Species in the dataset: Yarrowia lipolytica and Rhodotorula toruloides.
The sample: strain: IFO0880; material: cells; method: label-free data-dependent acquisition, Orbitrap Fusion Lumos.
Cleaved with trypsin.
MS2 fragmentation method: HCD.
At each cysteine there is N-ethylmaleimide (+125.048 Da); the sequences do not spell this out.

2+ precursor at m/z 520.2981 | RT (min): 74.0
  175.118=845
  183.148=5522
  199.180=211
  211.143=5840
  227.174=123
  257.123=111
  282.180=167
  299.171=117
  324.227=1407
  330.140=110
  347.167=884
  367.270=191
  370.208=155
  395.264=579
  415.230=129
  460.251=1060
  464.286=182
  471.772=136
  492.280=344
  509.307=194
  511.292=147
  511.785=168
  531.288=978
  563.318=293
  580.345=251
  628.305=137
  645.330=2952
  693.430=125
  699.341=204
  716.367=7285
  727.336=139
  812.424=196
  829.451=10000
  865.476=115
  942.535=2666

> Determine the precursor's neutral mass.
1038.582 Da, obtained as 2 × (m/z − 1.00728).

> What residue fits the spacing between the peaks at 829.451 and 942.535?
Gap: 113.084 | Match: leucine or isoleucine (L/I) | Residue mass: 113.084

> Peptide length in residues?
The peptide has 10 residues.

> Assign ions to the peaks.
y8 at 829.451 | y7 at 716.367 | b2 at 211.143 | a2 at 183.148 | y6 at 645.330 | y9 at 942.535 | b3 at 324.227 | y4 at 460.251 | y5 at 531.288 | y3 at 347.167 | y1 at 175.118 | b4 at 395.264 | b5-NH3 at 492.280 | b6-NH3 at 563.318 | b6 at 580.345 | int(LI-CO) at 199.180 | y7-NH3 at 699.341 | y8-NH3 at 812.424 | b5 at 509.307 | a4 at 367.270 | parent-NH3²⁺ at 511.785 | int(IANA) at 370.208 | parent-H2O²⁺ at 511.292 | y6-NH3 at 628.305 | y9²⁺ at 471.772 | y8²⁺ at 415.230 | b7 at 693.430 | int(LI) at 227.174 | int(IAN) at 299.171 | b9 at 865.476 | int(ANA) at 257.123 | y3-NH3 at 330.140

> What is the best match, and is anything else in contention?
{"PLIANAIGDR": "confident, 99%"}

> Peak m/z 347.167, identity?
Identity of m/z 347.167: y3 - the last 3 residues (GDR), charge 1+.

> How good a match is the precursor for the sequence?
The error is -0.5 ppm, given a calculated m/z of 520.2984.

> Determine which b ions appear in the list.
b2, b3, b4, b5, b6, b7 and b9.

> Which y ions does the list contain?
y1, y3, y4, y5, y6, y7, y8 and y9.